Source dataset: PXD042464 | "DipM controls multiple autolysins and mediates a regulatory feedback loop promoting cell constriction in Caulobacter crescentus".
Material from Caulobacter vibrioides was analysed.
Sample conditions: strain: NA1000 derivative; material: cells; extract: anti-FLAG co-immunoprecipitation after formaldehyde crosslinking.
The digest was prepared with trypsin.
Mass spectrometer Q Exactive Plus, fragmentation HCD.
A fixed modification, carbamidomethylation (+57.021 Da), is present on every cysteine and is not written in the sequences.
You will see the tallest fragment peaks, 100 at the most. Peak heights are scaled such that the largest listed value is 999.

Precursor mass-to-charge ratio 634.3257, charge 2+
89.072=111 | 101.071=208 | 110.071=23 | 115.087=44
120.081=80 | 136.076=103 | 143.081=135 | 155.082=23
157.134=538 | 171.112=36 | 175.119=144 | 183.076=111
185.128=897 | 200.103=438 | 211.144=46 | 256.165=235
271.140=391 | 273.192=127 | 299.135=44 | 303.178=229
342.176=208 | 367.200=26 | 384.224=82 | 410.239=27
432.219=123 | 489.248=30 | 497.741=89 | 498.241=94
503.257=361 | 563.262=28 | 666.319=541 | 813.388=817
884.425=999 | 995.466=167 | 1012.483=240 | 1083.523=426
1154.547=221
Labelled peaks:
ion	m/z
y1+ +R	175.119
y3+ +GA	303.178
y4+ +E	432.219
y5+ +A	503.257
y6+ +Y	666.319
y7+ +F	813.388
y8+ +A	884.425
y9+ +Q	1012.483
y10+ +A	1083.523
y11+ +A	1154.547
b2+ +IA	185.128
b3+ +A	256.165
b4+ +Q	384.224
y9-NH3+	995.466
y9-H2O++	497.741
b4-NH3+	367.200
a2+	157.134
internal-AA-CO	115.087
internal-AA	143.081
internal-AQ	200.103
internal-AAQ	271.140
internal-AAQA	342.176
Imm-Q	101.071
Imm-F	120.081
Imm-Y	136.076
y9-H2O++ 13C	498.241
Leading candidate: IAAQAFYAEGAR
ID confidence: 99%
Lower-ranked matches: n/a
Calculated mass: 1266.6357 Da
Precursor error: +0.9 ppm
Share of listed intensity explained: 93%
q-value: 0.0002
Protein match: Soluble lytic murein transglycosylase SdpA (sdpA, A0A0H3C7P1)
Observed mass: 1266.637 Da
Residues whose order the peaks leave open: G10-A11